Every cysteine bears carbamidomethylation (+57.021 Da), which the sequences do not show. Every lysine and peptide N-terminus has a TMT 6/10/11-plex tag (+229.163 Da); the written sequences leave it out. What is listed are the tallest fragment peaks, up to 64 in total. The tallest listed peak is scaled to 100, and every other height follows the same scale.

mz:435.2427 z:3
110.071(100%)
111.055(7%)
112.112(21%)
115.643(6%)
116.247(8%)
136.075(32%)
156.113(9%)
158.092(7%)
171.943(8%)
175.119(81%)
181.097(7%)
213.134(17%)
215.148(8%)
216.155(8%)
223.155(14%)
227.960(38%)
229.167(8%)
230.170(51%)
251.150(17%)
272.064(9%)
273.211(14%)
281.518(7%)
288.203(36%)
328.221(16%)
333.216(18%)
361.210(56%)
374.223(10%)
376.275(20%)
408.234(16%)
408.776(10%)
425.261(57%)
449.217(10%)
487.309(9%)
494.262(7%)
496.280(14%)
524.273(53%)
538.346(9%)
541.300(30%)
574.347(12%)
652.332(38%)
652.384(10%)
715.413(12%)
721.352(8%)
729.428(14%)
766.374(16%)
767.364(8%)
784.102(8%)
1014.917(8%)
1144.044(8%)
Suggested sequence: MYQNIHLR
Chance of being right: 99%
Elemental formula: C55[13C]4H95N16[15N]O14S
Monoisotopic mass: 1302.7070 Da
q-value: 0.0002
Protein: Not1, isoform H (Not1, A0A0B4LEZ3)
Protein positions: 1802-1809
Protein's organism: Drosophila melanogaster
Neutral mass: 1302.706 Da
Peaks accounted for: 110.071 imm. H, 136.075 imm. Y, 158.092 y1-NH3, 175.119 y1, 213.134 y3^2, 223.155 internal IH-CO, 230.170 whole tag, 251.150 internal IH, 288.203 y2, 333.216 a1, 361.210 b1, 408.234 y3-NH3, 425.261 y3, 496.280 a2, 524.273 b2, 538.346 y4, 652.332 b3, 652.384 y5, 766.374 b4

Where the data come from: The sample was sourced from Drosophila melanogaster. The proteins were cleaved with trypsin. Acquisition details: instrument Orbitrap Fusion, fragmentation HCD.